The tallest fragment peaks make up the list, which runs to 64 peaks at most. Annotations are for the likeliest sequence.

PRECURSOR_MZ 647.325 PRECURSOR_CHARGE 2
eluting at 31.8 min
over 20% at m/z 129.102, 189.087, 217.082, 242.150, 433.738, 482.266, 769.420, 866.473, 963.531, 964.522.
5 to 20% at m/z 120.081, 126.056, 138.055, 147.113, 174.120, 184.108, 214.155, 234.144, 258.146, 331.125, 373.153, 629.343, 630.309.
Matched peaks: 147.11 [y1], 234.14 [y2], 769.42 [y7], 866.47 [y8], 433.74 [y8(2+)], 963.53 [y9], 482.27 [y9(2+)], 217.08 [b2], 331.13 [b3], 129.10 [y1-H2O], 189.09 [a2], 629.34 [PPPSHL internal]
Possible peptides:
1) SENPPPSHLTSK | 99%
Modified residues: none; Intensity explained: 76%; Bond coverage: 6 of 11; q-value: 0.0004; From protein: G protein-regulated inducer of neurite outgrowth 3 (Gprin3, Q8BWS5); Neutral mass: 1292.635 Da; Order not shown by the fragments: S1-E2, P6-T10

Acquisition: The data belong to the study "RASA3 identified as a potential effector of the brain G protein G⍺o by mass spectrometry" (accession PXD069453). Species: Mus musculus. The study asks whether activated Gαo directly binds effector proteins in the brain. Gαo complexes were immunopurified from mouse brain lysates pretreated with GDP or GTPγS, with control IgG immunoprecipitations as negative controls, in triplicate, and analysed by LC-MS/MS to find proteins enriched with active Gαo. Recorded for this sample: material: whole brain lysate immunoprecipitate; treatment: anti-Gαo IP, GTPγS; dose: 100 µM nucleotide; extract: gel plug in-gel tryptic digest. The enzyme used for digestion was trypsin. Instrument = Q Exactive Plus.